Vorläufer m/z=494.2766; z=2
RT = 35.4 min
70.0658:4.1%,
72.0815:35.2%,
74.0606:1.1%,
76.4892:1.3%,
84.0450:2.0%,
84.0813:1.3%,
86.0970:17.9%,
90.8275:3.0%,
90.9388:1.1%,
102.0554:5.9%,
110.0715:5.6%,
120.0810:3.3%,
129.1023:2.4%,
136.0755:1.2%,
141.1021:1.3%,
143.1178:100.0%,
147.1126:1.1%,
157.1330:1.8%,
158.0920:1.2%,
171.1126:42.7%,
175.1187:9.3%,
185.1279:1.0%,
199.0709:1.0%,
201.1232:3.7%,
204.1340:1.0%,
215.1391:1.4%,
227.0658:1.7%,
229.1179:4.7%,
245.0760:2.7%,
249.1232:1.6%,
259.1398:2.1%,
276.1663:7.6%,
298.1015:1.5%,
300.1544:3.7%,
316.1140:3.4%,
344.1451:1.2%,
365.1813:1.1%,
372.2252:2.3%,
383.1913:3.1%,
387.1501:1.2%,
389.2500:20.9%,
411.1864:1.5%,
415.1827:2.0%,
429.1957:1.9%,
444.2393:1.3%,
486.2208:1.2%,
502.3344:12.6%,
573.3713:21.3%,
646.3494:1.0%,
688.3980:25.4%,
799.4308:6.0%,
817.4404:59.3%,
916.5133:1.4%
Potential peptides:
1) AVEDAILTR, near certain
Modifications: none
Chemical formula: C42H74N12O15
Error: -1.0 ppm
Backbone bonds with an ion: 8 of 8
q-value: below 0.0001
Protein: DUF3576 domain-containing protein (Pden_2764, A1B5Q4)
Protein's organism: Paracoccus denitrificans
Order taken from the database: none
Explained peaks: 72.0815: immonium V; 74.0606: immonium T; 84.0450: immonium E-H2O; 86.0970: immonium L/I; 102.0554: immonium E; 143.1178: a2; 157.1330: internal-AI-CO; 158.0920: y1-NH3; 171.1126: b2; 175.1187: y1; 185.1279: internal-AI; 201.1232: internal-VE-CO; 215.1391: internal-LT; 227.0658: internal-ED-H2O; 229.1179: internal-VE; 245.0760: internal-ED; 259.1398: y2-NH3; 276.1663: y2; 298.1015: internal-EDA-H2O; 300.1544: b3; 316.1140: internal-EDA; 344.1451: internal-VED; 372.2252: y3-NH3; 389.2500: y3; 415.1827: b4; 429.1957: internal-EDAI; 486.2208: b5; 502.3344: y4; 573.3713: y5; 688.3980: y6; 799.4308: y7-H2O; 817.4404: y7; 916.5133: y8

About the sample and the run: The sample derives from Paracoccus denitrificans SD1. Sample details: material: cells. Protease used: trypsin. The instrument in this experiment was Orbitrap Exploris 480; ions were fragmented by HCD.